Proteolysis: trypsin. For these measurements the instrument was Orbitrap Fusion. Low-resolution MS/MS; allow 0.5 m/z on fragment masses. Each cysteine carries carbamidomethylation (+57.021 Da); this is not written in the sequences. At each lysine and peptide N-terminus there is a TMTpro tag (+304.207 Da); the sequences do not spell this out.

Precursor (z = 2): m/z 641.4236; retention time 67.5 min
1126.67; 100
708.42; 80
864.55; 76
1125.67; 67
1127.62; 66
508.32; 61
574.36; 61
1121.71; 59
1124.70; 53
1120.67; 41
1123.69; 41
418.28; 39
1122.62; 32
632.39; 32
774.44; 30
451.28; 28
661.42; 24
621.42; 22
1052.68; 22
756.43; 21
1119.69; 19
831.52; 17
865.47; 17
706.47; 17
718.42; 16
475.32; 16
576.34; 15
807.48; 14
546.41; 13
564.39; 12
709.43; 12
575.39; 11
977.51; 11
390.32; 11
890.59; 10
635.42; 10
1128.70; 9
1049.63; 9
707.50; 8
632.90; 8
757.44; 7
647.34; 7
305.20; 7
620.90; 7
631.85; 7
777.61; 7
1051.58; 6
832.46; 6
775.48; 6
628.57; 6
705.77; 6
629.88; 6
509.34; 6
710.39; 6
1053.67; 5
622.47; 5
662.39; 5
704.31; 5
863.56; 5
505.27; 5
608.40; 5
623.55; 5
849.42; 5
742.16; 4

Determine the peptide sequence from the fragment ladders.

A neutral mass of 1280.833 Da follows from the precursor at m/z 641.4236 with charge 2+.

The y ions, taken from the C-terminus, build up from water plus a proton (19.018):
y1 451.28: +432.26 = K(+304.21)
y2 508.32: +57.04 = G
y3 621.42: +113.10 = L/I
y4 708.42: +87.00 = S
y5 807.48: +99.06 = V
y6 864.55: +57.07 = G
Going from the last y ion to the whole peptide (MH+): 417.29 = L/I with the terminal +304.21

The b ions, taken from the N-terminus, build up from a proton (1.007):
b1 418.28: +417.27 = L/I with the terminal +304.21
b2 475.32: +57.04 = G
b3 574.36: +99.04 = V
b4 661.42: +87.06 = S
b5 774.44: +113.02 = L/I
b6 831.52: +57.08 = G
Gap from the last b ion to MH+ - H2O: 432.31 = K(+304.21)

The matched peptide is LGVSIGK, calculated mass 1280.831 Da. The ladders do not distinguish L from I.

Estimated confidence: 99%
Labelled peaks: y1 = 451.28, y2 = 508.32, y3 = 621.42, y4 = 708.42, y5 = 807.48, y6 = 864.55, b1 = 418.28, b2 = 475.32, b3 = 574.36, b4 = 661.42, b5 = 774.44, b6 = 831.52, b5-H2O = 756.43, a1 = 390.32, a3 = 546.41, p-H2O++ = 632.39, y2 M+1 = 509.34, b3 M+1 = 575.39, y3 M+1 = 622.47, b4 M+1 = 662.39, y4 M+1 = 709.43, b5-H2O M+1 = 757.44, b5 M+1 = 775.48, b6 M+1 = 832.46, y6 M+1 = 865.47